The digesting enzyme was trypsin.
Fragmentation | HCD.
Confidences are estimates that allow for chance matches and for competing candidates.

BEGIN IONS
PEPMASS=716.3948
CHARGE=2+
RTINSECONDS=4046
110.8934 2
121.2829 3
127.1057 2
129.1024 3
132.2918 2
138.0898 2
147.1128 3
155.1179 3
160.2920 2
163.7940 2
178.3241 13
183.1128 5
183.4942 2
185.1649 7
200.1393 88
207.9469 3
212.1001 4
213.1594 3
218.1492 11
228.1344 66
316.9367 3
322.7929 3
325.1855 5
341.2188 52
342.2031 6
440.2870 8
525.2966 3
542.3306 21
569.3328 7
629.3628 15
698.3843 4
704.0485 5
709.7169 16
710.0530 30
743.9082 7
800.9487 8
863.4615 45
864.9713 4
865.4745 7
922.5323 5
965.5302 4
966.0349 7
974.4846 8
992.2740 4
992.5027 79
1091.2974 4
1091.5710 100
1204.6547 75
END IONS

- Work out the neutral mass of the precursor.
  The calculation (m/z − 1.00728) × 2 returns 1430.775 Da.

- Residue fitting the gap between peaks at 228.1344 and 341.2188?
  Spacing 113.0844 -> leucine or isoleucine (L/I), residue mass 113.0841.

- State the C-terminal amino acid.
  Lysine, symbol K.

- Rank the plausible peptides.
  * NIIVEFSSPNIAK 99%

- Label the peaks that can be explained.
  m/z 129.1024: y1-H2O
m/z 147.1128: y1
m/z 185.1649: IV-CO internal
m/z 200.1393: a2
m/z 213.1594: IV internal
m/z 218.1492: y2
m/z 228.1344: b2
m/z 325.1855: PNI internal
m/z 341.2188: b3
m/z 342.2031: IVE internal
m/z 440.2870: b4
m/z 542.3306: y5
m/z 569.3328: b5
m/z 629.3628: y6
m/z 698.3843: b6-H2O
m/z 863.4615: y8
m/z 992.5027: y9
m/z 1091.5710: y10
m/z 1204.6547: y11

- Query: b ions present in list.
  b2, b3, b4 and b5.